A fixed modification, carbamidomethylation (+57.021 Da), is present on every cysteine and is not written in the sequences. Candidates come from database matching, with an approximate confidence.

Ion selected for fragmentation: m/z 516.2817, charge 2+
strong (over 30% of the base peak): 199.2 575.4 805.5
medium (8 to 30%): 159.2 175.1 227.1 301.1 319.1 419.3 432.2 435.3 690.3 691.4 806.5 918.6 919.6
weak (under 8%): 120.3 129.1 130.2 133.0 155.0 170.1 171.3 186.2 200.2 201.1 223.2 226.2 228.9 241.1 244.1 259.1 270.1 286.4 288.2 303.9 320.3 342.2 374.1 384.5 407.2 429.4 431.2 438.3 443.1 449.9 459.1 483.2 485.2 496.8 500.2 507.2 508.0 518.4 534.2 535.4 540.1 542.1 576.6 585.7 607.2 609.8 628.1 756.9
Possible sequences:
1. ILDDGVMLR [near certain, 99%]
Modified residues: none; Calculated monoisotopic mass: 1030.5481 Da; Error: +0.7 ppm; Share of listed intensity explained: 59%; Bond coverage: 7 of 8; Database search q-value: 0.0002; Source protein: ATP phosphoribosyltransferase (hisG, A0A1P8QWN9); Protein's organism: Methylorubrum extorquens; Observed mass: 1030.549 Da; Residues the ladder does not order: M7-L8
Ions assigned: 175.1: y1; 199.2: a2; 227.1: b2; 342.2: b3; 419.3: y3; 518.4: y4; 575.4: y5; 576.6: y5 isotope; 690.3: y6; 691.4: y6 isotope; 805.5: y7; 806.5: y7 isotope; 918.6: y8; 919.6: y8 isotope

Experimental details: The sample comes from Methylorubrum extorquens PA1. Conditions of this sample: strain: PA1; material: bacterial cells. Protein cleavage by trypsin. Fragment spectra were generated by HCD and measured on Orbitrap Fusion. The fragment scans are low resolution (about ±0.5 m/z).